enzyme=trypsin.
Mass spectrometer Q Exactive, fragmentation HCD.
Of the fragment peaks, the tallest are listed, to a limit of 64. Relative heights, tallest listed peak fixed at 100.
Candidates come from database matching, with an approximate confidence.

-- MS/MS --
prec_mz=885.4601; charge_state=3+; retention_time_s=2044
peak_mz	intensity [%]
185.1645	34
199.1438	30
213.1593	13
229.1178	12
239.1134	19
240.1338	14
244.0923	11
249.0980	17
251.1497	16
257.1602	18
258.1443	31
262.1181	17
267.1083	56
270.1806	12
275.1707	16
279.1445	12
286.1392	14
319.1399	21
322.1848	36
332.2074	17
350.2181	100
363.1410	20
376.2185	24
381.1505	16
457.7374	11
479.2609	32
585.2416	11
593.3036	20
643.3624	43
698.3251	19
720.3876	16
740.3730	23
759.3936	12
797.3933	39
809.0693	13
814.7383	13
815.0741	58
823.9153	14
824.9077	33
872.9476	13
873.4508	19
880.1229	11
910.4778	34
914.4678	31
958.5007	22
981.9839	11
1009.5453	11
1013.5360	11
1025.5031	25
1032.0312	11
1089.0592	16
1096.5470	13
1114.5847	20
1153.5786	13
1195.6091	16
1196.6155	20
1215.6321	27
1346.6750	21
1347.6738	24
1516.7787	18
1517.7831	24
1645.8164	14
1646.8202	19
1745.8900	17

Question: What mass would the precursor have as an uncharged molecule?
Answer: The calculation (m/z − 1.00728) × 3 returns 2653.358 Da.

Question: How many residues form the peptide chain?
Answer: Residues: 24.

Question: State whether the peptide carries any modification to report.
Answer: Yep: carbamidomethylation on H17.

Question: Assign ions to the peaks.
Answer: 275.1707 -> y_2 +QK | 376.2185 -> y_3 +T | 720.3876 -> y_7 | 914.4678 -> y_8 +H(cam) | 457.7374 -> y_8^2+ | 1013.5360 -> y_9 +V | 1114.5847 -> y_10 +T | 1215.6321 -> y_11 +T | 1346.6750 -> y_12 +M | 1516.7787 -> y_14 +GL | 1645.8164 -> y_15 +E | 872.9476 -> y_16^2+ +V | 814.7383 -> y_22^3+ | 213.1593 -> b_2 +VI | 350.2181 -> b_3 +H | 479.2609 -> b_4 +E | 240.1338 -> b_4^2+ | 593.3036 -> b_5 +N | 740.3730 -> b_6 +F | 797.3933 -> b_7 +G | 910.4778 -> b_8 +I | 1009.5453 -> b_9 +V | 1195.6091 -> b_11 +EG | 257.1602 -> y_2-H2O | 258.1443 -> y_2-NH3 | 332.2074 -> b_3-H2O | 185.1645 -> a_2 | 229.1178 -> internal-VE | 239.1134 -> internal-HE-CO | 244.0923 -> internal-EN | 249.0980 -> internal-HE-H2O | 251.1497 -> internal-IH | 262.1181 -> internal-NF | 267.1083 -> internal-HE | 270.1806 -> internal-GIV | 286.1392 -> internal-VEG | 319.1399 -> internal-NFG | 363.1410 -> internal-HEN-H2O | 381.1505 -> internal-HEN | 873.4508 -> y_16^2+ isotope | 1196.6155 -> b_11 isotope | 1347.6738 -> y_12 isotope | 1517.7831 -> y_14 isotope | 1646.8202 -> y_15 isotope

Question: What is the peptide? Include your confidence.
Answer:
- VIHENFGIVEGLMTTVH(cam)ATTATQK: highly likely